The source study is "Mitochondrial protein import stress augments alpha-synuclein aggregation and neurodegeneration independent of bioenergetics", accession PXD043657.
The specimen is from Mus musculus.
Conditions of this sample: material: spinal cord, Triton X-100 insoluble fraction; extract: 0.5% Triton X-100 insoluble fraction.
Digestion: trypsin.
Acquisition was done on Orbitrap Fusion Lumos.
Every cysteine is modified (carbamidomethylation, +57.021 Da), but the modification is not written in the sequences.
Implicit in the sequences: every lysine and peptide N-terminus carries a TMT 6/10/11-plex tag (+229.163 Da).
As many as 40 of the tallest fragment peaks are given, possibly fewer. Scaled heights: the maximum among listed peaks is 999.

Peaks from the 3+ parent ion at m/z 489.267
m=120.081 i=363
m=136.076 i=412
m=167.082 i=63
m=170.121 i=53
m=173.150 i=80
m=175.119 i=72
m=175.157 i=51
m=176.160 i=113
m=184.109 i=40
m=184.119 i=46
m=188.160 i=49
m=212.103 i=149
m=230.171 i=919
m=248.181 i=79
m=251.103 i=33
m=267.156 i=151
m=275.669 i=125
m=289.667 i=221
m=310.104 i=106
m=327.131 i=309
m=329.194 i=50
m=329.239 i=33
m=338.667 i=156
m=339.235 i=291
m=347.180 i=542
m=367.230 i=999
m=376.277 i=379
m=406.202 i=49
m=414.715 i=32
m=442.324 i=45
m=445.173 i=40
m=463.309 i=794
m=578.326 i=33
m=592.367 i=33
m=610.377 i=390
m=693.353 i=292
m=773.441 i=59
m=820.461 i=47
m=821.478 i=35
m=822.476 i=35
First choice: HPNDYFSK (prob. 99%)
Modifications: only the fixed ones
Molecular formula: C62[13C]8H102N14[15N]2O18
Calculated monoisotopic mass: 1464.7767 Da
Matched intensity: 83%
Bond coverage: 6 of 7
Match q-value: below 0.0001
Source protein: [Pyruvate dehydrogenase [acetyl-transferring]]-phosphatase 1, mitochondrial (Pdp1, Q3UV70)
Protein positions: 195-202
Species: Mus musculus
Neutral mass: 1464.779 Da
Residues whose order the peaks leave open: P2-N3
Labelled peaks:
m/z 120.081: immonium F
m/z 136.076: immonium Y
m/z 184.109: int PN-CO
m/z 184.119: b1^2
m/z 212.103: int PN
m/z 230.171: cleaved tag
m/z 289.667: b3^2
m/z 327.131: int PND
m/z 338.667: b4-NH3^2
m/z 339.235: a1
m/z 347.180: b4^2
m/z 367.230: b1
m/z 376.277: y1
m/z 463.309: y2
m/z 578.326: b3
m/z 592.367: y3-H2O
m/z 610.377: y3
m/z 693.353: b4
m/z 773.441: y4